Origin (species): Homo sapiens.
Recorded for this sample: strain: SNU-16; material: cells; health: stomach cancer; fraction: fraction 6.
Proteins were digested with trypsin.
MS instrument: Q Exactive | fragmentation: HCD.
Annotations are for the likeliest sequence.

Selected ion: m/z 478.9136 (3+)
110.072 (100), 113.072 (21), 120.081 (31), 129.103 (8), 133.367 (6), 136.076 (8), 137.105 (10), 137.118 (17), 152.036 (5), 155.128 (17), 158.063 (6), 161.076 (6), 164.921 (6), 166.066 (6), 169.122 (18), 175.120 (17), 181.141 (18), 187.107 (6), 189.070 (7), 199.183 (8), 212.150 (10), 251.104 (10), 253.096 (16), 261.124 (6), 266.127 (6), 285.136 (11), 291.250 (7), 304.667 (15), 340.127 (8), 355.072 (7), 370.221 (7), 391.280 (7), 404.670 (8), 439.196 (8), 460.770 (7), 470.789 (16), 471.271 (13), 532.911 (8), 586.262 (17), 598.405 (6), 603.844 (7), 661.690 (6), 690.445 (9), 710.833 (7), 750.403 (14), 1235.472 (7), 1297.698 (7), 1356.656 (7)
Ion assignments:
ion	m/z
y1	155.128
y2	212.150
y4	370.221
y5	471.271
y6++	304.667
y8	750.403
b2	253.096
b3	340.127
b4	439.196
b5	586.262
y1-H2O	137.118
SV internal	187.107
immonium H	110.072
immonium F	120.081
Best match: HDSVFVAAHTSAGK[Label:13C(6)15N(2)] (99%)
PTMs: a heavy SILAC label on K14
Chemical formula: C56[13C]6H95N17[15N]2O20
Monoisotopic mass: 1433.7143 Da
Bond coverage: 10 of 13
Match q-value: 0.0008
Species: Homo sapiens
Order taken from the database: H1-D2, S11-A12